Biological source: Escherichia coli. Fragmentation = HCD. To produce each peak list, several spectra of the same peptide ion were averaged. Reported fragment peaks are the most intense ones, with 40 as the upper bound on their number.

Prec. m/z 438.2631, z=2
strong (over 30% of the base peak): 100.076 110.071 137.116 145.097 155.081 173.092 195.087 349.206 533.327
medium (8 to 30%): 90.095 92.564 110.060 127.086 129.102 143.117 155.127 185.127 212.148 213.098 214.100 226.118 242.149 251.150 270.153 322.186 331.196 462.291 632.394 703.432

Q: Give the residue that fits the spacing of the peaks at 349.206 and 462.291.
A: gap=113.085; residue=leucine or isoleucine (L/I); residue mass=113.084

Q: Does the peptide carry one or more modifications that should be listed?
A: Yes, the peptide is modified: a heavy SILAC label on K9.

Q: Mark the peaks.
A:
* 155.127 = y1 +K(+8)
* 212.148 = y2 +G
* 349.206 = y3 +H
* 462.291 = y4 +I
* 533.327 = y5 +A
* 632.394 = y6 +V
* 703.432 = y7 +A
* 173.092 = b2 +AT
* 137.116 = y1-H2O
* 331.196 = y3-H2O
* 155.081 = b2-H2O
* 226.118 = b3-H2O
* 145.097 = a2
* 185.127 = int AI
* 195.087 = int HG
* 242.149 = int AVA
* 251.150 = int IH
* 322.186 = int AIH
* 110.071 = Imm-H

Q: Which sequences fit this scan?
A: ATAVAIHGK(+8)
Confidence in the match: confident, 99%

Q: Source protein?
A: High-affinity zinc uptake system protein ZnuA (znuA, P39172), residues 153 to 161.

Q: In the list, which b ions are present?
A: b2.

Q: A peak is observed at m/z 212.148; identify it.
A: What appears at m/z 212.148 is y2, namely the last 2 residues (GK), charge 1+.

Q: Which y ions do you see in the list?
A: y1, y2, y3, y4, y5, y6 and y7.